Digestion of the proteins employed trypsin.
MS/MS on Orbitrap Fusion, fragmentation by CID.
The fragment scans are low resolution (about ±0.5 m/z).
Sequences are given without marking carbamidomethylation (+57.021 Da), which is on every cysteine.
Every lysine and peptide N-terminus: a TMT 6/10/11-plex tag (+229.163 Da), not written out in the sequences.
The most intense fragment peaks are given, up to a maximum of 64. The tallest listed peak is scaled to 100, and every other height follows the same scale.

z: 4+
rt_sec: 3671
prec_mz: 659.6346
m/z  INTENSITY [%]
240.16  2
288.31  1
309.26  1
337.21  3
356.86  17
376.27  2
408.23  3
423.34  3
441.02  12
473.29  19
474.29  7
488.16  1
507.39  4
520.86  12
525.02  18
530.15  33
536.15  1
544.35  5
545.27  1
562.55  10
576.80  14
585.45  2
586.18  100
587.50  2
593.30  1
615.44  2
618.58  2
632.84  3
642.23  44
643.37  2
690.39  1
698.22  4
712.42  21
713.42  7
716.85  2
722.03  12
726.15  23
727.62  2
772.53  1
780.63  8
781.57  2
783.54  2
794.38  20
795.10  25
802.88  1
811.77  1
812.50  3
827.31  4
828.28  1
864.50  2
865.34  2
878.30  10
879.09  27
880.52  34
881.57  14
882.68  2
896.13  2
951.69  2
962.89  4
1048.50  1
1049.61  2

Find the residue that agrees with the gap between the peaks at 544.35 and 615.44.
The separation is 71.09, consistent with alanine (A) at residue mass 71.04.

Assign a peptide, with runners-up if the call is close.
EEKPAPTAPAHPAPAPAAPK (99%)

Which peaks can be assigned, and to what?
473.29 = y2, 544.35 = y3, 615.44 = y4, 712.42 = y5, 356.86 = y5^2+, 880.52 = y7, 441.02 = y7^2+, 525.02 = y9^2+, 423.34 = b3^2+, 507.39 = b5^2+, 726.15 = b10^2+, 794.38 = b11^2+, 530.15 = b11^3+, 562.55 = b12^3+, 878.30 = b13^2+, 586.18 = b13^3+, 722.03 = b18^3+, 642.23 = b15^3+ or b8^2+, 474.29 = y2 M+1, 545.27 = y3 M+1, 713.42 = y5 M+1, 881.57 = y7 M+1

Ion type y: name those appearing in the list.
y2, y3, y4, y5, y7 and y9.

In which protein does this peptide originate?
Mitochondrial import receptor subunit TOM34 (PAPYR_3291, A0ABQ8UN85), residues 74 to 93.

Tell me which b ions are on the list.
b3, b5, b10, b11, b12, b13 and b18.

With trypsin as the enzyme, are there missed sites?
None present.